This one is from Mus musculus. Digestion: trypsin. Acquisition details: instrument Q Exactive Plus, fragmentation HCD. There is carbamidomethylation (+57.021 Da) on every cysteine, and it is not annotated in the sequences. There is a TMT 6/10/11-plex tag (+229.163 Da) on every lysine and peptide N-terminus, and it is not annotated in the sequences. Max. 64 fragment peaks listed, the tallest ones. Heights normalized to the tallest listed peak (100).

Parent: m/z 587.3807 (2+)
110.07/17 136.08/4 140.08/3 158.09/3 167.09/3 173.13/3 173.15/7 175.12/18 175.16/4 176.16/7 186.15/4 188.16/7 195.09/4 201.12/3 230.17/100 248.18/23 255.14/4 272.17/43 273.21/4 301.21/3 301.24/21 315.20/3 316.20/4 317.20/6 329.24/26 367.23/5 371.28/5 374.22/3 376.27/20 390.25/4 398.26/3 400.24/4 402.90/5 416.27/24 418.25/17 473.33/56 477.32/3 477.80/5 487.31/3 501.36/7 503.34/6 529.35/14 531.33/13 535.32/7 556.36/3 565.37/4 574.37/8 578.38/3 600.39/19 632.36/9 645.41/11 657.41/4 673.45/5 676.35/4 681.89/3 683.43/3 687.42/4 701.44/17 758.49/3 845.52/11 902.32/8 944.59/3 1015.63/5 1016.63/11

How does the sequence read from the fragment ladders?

The precursor appears at m/z 587.3807 with charge 2+; its neutral mass is 1172.747 Da.

Reading the y ions from the C-terminus, with water plus a proton (19.018) as the start:
y1 376.27: +357.25 = K(+229.16)
y2 473.33: +97.06 = P
y3 574.37: +101.04 = T
y4 645.41: +71.04 = A
y5 758.49: +113.08 = L/I
y6 845.52: +87.03 = S
MH+ - last y ion: 328.23 = V with the terminal +229.16

From a start of one proton (1.007), the b ions read from the N-terminal end:
b1 329.24: +328.23 = V with the terminal +229.16
b2 416.27: +87.03 = S
b3 529.35: +113.08 = L/I
b4 600.39: +71.04 = A
b5 701.44: +101.05 = T
From the last b ion up to MH+ less water: 454.30 = maybe K(+229.16) + P; order not shown

It matches VSIATPK, which is 1172.753 Da by calculation. Note that the steps do not separate L from I.

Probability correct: 99%
Peak annotations: whole tag at 230.17; y2 at 473.33; b1 at 329.24; b2 at 416.27; a1 at 301.24; y1 at 376.27; b4 at 600.39; b5 at 701.44; b3 at 529.35; y6 at 845.52; y4 at 645.41; y3 at 574.37; a3 at 501.36; a5 at 673.45; p-H2O²⁺ at 578.38; b5-H2O at 683.43; b2-H2O at 398.26; y5 at 758.49; y3-H2O at 556.36